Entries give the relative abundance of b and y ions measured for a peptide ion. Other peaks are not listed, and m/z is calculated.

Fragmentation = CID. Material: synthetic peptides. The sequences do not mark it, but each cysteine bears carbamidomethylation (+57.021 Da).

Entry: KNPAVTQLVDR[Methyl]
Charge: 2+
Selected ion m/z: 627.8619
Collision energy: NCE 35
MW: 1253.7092
> 189.1346/5 y1
> 243.1452/7 b2
> 304.1616/4 y2
> 322.6899/1 y5^2
> 340.1979/1 b3
> 373.2138/1 y6^2
> 403.2299/5 y3
> 411.2350/2 b4
> 422.7480/1 y7^2
> 458.2665/1 y8^2
> 476.2847/2 b9^2
> 506.7929/28 y9^2
> 510.3035/6 b5
> 516.3140/7 y4
> 533.7982/1 b10^2
> 563.8144/28 y10^2
> 611.3511/8 b6
> 644.3726/6 y5
> 739.4097/2 b7
> 745.4203/38 y6
> 844.4887/18 y7
> 852.4938/2 b8
> 915.5258/6 y8
> 951.5622/3 b9
> 1012.5786/100 y9
> 1066.5891/12 b10
> 1126.6215/22 y10

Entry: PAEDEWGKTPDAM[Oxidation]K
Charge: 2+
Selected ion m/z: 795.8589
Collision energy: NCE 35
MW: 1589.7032
> 294.1482/12 y2
> 298.1397/22 b3
> 365.1853/60 y3
> 403.7075/3 y7^2
> 413.1667/67 b4
> 432.2182/2 y8^2
> 457.2061/1 b8^2
> 480.2122/7 y4
> 525.2579/5 y9^2
> 542.2093/47 b5
> 577.2650/100 y5
> 589.7792/11 y10^2
> 613.7698/5 b11^2
> 647.2926/25 y11^2
> 649.2884/18 b12^2
> 678.3127/89 y6
> 711.8139/35 y12^2
> 722.8061/30 b13^2
> 728.2886/63 b6
> 747.3325/33 y13^2
> 785.3101/15 b7
> 806.4077/12 y7
> 863.4291/92 y8
> 913.4050/79 b8
> 1014.4527/70 b9
> 1049.5084/67 y9
> 1111.5055/3 b10
> 1178.5510/30 y10
> 1226.5323/87 b11
> 1293.5780/13 y11
> 1297.5696/24 b12
> 1422.6206/6 y12
> 1444.6050/10 b13

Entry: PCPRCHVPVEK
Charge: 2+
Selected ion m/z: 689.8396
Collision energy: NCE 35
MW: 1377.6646
> 258.0907/18 b2
> 276.1554/11 y2
> 375.2238/4 y3
> 404.6707/2 b6^2
> 454.2049/17 b7^2
> 472.2766/100 y4
> 502.7313/3 b8^2
> 511.2446/3 b4
> 552.2655/13 b9^2
> 561.2979/2 y9^2
> 571.3450/5 y5
> 616.7868/52 b10^2
> 641.3132/8 y10^2
> 671.2752/3 b5
> 808.3341/9 b6
> 868.4346/1 y7
> 907.4025/77 b7
> 1103.5237/3 b9
> 1121.5884/5 y9

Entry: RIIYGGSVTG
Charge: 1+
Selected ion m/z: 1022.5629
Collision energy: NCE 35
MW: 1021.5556
> 383.2765/13 b3
> 420.2089/2 y5
> 477.2303/2 y6
> 546.3398/12 b4
> 603.3613/24 b5
> 640.2937/19 y7
> 660.3828/26 b6
> 747.4148/31 b7
> 753.3777/7 y8
> 846.4832/33 b8
> 866.4618/5 y9
> 947.5309/100 b9

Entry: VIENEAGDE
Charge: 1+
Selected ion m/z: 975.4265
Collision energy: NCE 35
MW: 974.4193
> 342.2024/1 b3
> 391.1460/8 y4
> 456.2453/5 b4
> 520.1885/4 y5
> 585.2878/40 b5
> 634.2314/22 y6
> 656.3250/40 b6
> 713.3464/9 b7
> 763.2740/35 y7
> 828.3734/100 b8
> 876.3582/1 y8

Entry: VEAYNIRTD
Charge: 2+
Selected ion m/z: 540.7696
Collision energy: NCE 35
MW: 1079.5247
> 229.1183/45 b2
> 235.0925/11 y2
> 252.6425/2 y4^2
> 300.1554/17 b3
> 391.1936/36 y3
> 423.7271/7 b7^2
> 426.7141/10 y7^2
> 463.2187/9 b4
> 474.2509/16 b8^2
> 491.2354/7 y8^2
> 504.2776/22 y4
> 577.2617/5 b5
> 618.3206/33 y5
> 690.3457/11 b6
> 781.3839/33 y6
> 846.4468/14 b7
> 852.4210/100 y7
> 981.4636/5 y8

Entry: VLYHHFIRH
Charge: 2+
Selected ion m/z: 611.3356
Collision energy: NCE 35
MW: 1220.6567
> 213.1598/9 b2
> 286.6688/7 y4^2
> 312.1779/16 y2
> 325.6741/2 b5^2
> 355.1983/32 y5^2
> 376.2231/2 b3
> 399.2083/3 b6^2
> 423.7277/42 y6^2
> 425.2619/15 y3
> 455.7503/3 b7^2
> 505.2594/76 y7^2
> 513.2820/31 b4
> 533.8009/87 b8^2
> 561.8014/43 y8^2
> 572.3303/87 y4
> 650.3409/19 b5
> 709.3893/100 y5
> 797.4093/18 b6
> 846.4482/26 y6
> 910.4934/18 b7
> 1009.5115/10 y7
> 1066.5945/46 b8

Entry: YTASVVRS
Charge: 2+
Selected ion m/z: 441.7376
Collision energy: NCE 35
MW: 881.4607
> 262.1510/7 y2
> 265.1183/44 b2
> 309.6821/1 y6^2
> 336.1554/3 b3
> 360.2060/1 y7^2
> 361.2194/28 y3
> 389.2163/18 b7^2
> 423.1874/15 b4
> 460.2878/14 y4
> 522.2559/7 b5
> 547.3198/29 y5
> 618.3569/100 y6
> 621.3243/2 b6
> 719.4046/6 y7
> 777.4254/2 b7

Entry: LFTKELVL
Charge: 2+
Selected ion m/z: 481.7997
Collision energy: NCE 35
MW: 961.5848
> 231.1703/3 y2
> 261.1598/13 b2
> 362.2074/2 b3
> 416.2524/18 b7^2
> 425.2577/9 y7^2
> 473.2970/100 y4
> 601.3920/2 y5
> 702.4396/34 y6
> 732.4291/6 b6
> 831.4974/27 b7
> 849.5081/2 y7

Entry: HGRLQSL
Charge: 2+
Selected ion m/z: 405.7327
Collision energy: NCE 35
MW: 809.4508
> 132.1019/13 y1
> 195.0876/7 b2
> 219.1339/16 y2
> 296.6693/69 b5^2
> 308.6925/7 y5^2
> 340.1854/84 b6^2
> 347.1925/28 y3
> 351.1888/8 b3
> 464.2728/7 b4
> 592.3314/22 b5
> 616.3777/8 y5
> 673.3992/100 y6
> 679.3634/25 b6